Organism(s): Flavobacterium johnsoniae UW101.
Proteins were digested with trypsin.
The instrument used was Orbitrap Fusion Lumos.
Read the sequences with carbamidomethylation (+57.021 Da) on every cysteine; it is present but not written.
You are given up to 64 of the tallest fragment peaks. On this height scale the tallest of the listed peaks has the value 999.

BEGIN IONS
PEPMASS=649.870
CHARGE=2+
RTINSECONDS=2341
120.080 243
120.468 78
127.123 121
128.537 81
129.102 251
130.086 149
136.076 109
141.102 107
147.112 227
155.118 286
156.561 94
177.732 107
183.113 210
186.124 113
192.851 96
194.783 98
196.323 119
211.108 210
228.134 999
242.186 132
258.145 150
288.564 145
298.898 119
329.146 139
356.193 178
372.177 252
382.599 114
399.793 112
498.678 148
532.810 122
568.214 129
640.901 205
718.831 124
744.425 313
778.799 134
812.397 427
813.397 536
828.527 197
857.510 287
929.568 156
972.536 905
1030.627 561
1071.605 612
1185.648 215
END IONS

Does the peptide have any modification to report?
None.

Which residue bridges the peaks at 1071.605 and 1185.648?
It works out to 114.043, which fits asparagine (N) (residue mass 114.043).

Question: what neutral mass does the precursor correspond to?
Neutral mass: 1297.725 Da; formula: (m/z − 1.00728) × 2.

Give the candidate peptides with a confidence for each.
INVDINQLIEK
Assignment confidence: 99%

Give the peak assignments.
{"y1-H2O": 129.102, "y1-NH3": 130.086, "y1": 147.112, "b2-NH3": 211.108, "b2": 228.134, "y2-H2O": 258.145, "int NVD": 329.146, "int INQ": 356.193, "y6": 744.425, "y7": 857.510, "y8": 972.536, "y9": 1071.605, "y10": 1185.648}

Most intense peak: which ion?
That's b2 at m/z 228.134, in other words the first 2 residues (IN), charge 1+.

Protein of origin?
DUF2971 domain-containing protein (Fjoh_0116, A5FNR9), residues 184 to 194.